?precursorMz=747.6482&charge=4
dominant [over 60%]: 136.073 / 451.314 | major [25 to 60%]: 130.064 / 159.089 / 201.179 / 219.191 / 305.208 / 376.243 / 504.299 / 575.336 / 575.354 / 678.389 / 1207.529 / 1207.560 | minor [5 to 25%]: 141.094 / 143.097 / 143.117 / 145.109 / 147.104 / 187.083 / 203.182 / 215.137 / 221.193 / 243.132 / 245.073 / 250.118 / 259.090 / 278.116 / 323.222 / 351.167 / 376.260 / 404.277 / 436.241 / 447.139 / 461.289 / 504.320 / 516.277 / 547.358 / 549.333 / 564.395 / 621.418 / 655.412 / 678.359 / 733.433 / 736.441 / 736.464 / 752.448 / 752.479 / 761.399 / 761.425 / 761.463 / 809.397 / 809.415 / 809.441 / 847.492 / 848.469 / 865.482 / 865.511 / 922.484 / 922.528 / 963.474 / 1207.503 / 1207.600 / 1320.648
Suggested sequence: [iTRAQ8plex]-AQAWSDEDLLEGLNYLEDGLK[iTRAQ8plex] [probable, 90%]
Modifications: an iTRAQ 8-plex tag on the N-terminus and an iTRAQ 8-plex tag on K21 | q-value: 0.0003 | Residues the ladder does not order: E7-D8, L10-L16
Peak annotations: 451.314: y1, 564.395: y2, 621.418: y3, 736.441: y4, 865.482: y5, 376.243: b1, 504.299: b2, 575.354: b3, 761.425: b4, 848.469: b5, 963.474: b6, 1207.560: b8, 1320.648: b9, 847.492: y5-H2O, 547.358: a3, 215.137: int. LE-CO, 243.132: int. LE, 245.073: int. DE, 136.073: imm(Y), 159.089: imm(W), 305.208: cleaved tag

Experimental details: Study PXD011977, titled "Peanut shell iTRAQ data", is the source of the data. The sample was prepared from Arachis hypogaea. Recorded for this sample: run type: fraction series; material: shell; extract: high-pH reversed-phase peptide fraction; itraq channels: mixed treatment conditions. Proteolytic enzyme: trypsin. The instrument used was TripleTOF 5600.